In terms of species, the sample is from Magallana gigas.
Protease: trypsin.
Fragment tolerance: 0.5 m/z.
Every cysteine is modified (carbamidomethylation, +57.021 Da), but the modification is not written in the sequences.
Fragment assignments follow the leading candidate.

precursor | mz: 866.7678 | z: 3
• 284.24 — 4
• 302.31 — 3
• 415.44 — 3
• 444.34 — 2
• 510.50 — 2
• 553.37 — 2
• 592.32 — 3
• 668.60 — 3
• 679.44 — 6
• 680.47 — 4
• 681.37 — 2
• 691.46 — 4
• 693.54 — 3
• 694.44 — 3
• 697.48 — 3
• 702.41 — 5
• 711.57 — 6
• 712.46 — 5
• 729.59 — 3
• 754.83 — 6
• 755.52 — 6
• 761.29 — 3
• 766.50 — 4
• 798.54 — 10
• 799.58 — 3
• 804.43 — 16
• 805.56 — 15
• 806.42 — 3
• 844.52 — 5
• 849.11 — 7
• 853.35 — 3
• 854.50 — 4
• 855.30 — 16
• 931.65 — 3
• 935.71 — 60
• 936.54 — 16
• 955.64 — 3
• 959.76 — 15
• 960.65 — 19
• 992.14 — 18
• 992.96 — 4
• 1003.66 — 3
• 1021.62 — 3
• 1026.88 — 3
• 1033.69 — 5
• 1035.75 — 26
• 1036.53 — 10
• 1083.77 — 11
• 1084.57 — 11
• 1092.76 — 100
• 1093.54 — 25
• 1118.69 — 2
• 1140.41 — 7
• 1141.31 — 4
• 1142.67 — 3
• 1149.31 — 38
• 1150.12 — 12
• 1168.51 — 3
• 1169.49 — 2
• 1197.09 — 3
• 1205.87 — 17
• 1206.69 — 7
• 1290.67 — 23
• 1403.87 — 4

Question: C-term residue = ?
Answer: The residue is arginine (R).

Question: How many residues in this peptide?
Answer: Residue count: 23.

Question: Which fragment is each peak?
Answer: 553.37 y5; 844.52 y7; 697.48 y12²⁺; 754.83 y13²⁺; 935.71 y16²⁺; 992.14 y17²⁺; 1035.75 y18²⁺; 1092.76 y19²⁺; 1149.31 y20²⁺; 1205.87 y21²⁺; 804.43 y21³⁺; 302.31 b3; 415.44 b4; 729.59 b7; 959.76 b17²⁺; 1083.77 y19-H2O²⁺; 284.24 b3-H2O

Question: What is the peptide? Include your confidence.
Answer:
#1 STLINSLFLTDLYSADYQGPSHR: very strong, 99%

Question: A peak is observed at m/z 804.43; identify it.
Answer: m/z 804.43 is due to y21³⁺, that is, the last 21 residues (LINSLFLTDLYSADYQGPSHR), charge 3+.

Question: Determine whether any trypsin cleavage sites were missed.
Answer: Missed cleavages: none.

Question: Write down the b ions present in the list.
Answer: b3, b4, b7 and b17.

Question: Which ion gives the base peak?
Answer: The peak at m/z 1092.76 is the ion y19²⁺, which here means the last 19 residues (NSLFLTDLYSADYQGPSHR), charge 2+.